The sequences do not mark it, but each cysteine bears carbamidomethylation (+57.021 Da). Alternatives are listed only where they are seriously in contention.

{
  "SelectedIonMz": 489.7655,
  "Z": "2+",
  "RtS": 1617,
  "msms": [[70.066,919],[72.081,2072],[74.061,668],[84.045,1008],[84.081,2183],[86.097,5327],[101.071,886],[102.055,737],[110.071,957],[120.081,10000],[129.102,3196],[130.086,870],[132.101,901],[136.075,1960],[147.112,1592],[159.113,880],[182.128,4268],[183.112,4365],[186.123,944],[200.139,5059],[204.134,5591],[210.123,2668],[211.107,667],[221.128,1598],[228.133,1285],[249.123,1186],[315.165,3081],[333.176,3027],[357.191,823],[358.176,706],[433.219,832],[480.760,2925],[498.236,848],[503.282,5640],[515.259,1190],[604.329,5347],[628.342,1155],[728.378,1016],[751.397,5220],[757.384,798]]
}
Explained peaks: 147.112 y1 +K | 204.134 y2 +G | 333.176 y3 +E | 503.282 y5 +GI | 604.329 y6 +T | 751.397 y7 +F | 228.133 b2 +QV | 129.102 y1-H2O | 130.086 y1-NH3 | 186.123 y2-H2O | 315.165 y3-H2O | 210.123 b2-H2O | 211.107 b2-NH3 | 357.191 b3-H2O | 358.176 b3-NH3 | 515.259 b5-H2O | 628.342 b6-H2O | 757.384 b7-H2O | 101.071 a1 | 200.139 a2 | 480.760 precursor-H2O 2+ | 221.128 internal FT-CO | 249.123 internal FT | 72.081 immonium V | 74.061 immonium T | 84.045 immonium E-H2O | 84.081 immonium K-NH3 | 86.097 immonium L/I | 102.055 immonium E | 120.081 immonium F
Candidate sequences:
1) QVFTGIEGK [0.99]
PTMs: none | Precursor error: -1.8 ppm | Explained intensity: 82% | Bonds covered: 6 of 8 | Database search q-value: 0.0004 | Source protein: ATP synthase subunit beta (SMACR_04164, A0A8S8ZKG8) | Residues: 460-468 | Species: Sordaria macrospora | Peptide ends: one end was not made by the enzyme

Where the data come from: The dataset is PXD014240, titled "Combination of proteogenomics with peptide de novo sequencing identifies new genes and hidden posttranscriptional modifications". In terms of species, the sample is from Sordaria macrospora. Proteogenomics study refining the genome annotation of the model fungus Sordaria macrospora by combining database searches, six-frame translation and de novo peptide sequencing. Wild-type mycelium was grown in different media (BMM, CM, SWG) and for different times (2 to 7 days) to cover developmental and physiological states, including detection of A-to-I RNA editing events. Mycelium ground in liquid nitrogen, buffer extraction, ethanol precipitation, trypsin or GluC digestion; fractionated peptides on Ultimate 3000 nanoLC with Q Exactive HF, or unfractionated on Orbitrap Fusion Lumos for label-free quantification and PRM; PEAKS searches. Cleaved with trypsin.